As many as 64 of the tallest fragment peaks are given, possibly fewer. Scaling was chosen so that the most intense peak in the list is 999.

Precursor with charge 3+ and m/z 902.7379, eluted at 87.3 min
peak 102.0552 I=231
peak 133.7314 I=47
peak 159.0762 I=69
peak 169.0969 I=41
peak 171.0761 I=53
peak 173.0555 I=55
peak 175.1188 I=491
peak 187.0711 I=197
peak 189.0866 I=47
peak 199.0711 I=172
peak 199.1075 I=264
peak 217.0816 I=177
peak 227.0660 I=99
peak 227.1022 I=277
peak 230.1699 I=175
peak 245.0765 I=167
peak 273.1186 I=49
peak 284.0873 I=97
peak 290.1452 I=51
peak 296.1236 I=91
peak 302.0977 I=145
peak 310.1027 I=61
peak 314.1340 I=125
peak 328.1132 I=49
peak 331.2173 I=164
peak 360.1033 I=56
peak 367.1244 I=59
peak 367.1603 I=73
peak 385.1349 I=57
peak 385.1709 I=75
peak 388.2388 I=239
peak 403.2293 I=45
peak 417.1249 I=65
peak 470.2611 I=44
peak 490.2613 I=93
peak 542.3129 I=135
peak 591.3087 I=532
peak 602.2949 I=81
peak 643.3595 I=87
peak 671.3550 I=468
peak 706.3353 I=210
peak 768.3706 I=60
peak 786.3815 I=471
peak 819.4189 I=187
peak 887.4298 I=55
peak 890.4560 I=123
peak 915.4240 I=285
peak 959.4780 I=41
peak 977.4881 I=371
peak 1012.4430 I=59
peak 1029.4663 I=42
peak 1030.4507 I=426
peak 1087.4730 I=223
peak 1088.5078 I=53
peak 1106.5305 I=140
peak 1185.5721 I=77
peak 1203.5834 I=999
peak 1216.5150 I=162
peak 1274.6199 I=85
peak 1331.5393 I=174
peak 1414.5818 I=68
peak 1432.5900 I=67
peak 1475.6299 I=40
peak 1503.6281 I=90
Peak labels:
ion	m/z
immonium E	102.0552
int(SA)	159.0762
int(AP)	169.0969
int(TS-H2O)	171.0761
int(DG)	173.0555
y1	175.1188
int(GE)	187.0711
int(TS)	189.0866
int(DT-H2O)	199.0711
int(PE-CO)	199.1075
int(DT)	217.0816
int(ED-H2O)	227.0660
int(PE)	227.1022
tag ion	230.1699
int(ED)	245.0765
y2-NH3	273.1186
int(GED-H2O)	284.0873
y2	290.1452
int(PES-H2O)	296.1236
int(GED)	302.0977
int(PES)	314.1340
b1	331.2173
int(DED)	360.1033
int(DTAP)	385.1709
b2	388.2388
y3	403.2293
int(DEDG)	417.1249
y4	490.2613
b4	542.3129
y5	591.3087
y11^2	602.2949
a5	643.3595
b5	671.3550
y6	706.3353
b6-H2O	768.3706
b6	786.3815
y7	819.4189
a7	887.4298
y8	890.4560
b7	915.4240
y9-H2O	959.4780
y9	977.4881
b8-H2O	1012.4430
b8	1030.4507
b9	1087.4730
y10	1106.5305
y11-H2O	1185.5721
y11	1203.5834
b10	1216.5150
y12	1274.6199
b11	1331.5393
b12-H2O	1414.5818
b12	1432.5900
a13	1475.6299
b13	1503.6281
Assignment: [+229.1629]-TGPGEDEDGEDTAPESALDTSLDR [0.99]
Molecular formula: C106[13C]4H173N28[15N]O50; Share of listed intensity explained: 95%; Bond coverage: 22 of 23; Protein match: Inverted formin-2 (Inf2, Q0GNC1); Protein positions: 1192-1215; Observed mass: 2705.192 Da; Order not shown by the fragments: P3-G4

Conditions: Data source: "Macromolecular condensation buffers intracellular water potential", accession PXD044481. Sample from Mus musculus. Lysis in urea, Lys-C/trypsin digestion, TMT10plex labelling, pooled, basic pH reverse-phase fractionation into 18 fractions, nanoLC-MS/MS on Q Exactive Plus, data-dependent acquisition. The sample: material: primary lung fibroblasts; tmt channels: control, hypoosmotic, hyperosmotic, low temperature, high temperature (duplicates) mixed in one run. Digestion was done with trypsin. Fragmented using HCD.